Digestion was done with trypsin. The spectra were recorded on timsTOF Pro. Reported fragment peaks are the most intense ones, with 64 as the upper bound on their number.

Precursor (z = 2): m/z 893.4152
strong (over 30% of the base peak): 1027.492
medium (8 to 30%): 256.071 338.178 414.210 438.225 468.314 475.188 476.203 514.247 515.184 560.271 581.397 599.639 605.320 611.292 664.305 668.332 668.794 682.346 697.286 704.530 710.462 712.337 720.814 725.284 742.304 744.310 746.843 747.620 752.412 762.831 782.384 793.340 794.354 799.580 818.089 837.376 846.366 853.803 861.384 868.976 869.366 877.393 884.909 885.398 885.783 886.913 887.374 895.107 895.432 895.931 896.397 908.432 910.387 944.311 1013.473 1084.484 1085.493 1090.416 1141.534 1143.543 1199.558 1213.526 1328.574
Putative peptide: ISSNWGNPAFTC(+57.02)LYR, probability 90%
Formula: C80H116N22O23S | Precursor error: -8.2 ppm | Backbone bonds with an ion: 5 of 14 | Order not fixed by the main ion series: I1-G6, P8-F10, C12-L13, Y14-R15
Peak labels:
338.18 → y2
475.19 → int. SSNW
514.25 → y8^2
611.29 → y4
712.34 → y5
742.30 → b7-NH3
884.91 → prec-NH3^2
910.39 → b9-NH3
1027.49 → y8
1141.53 → y9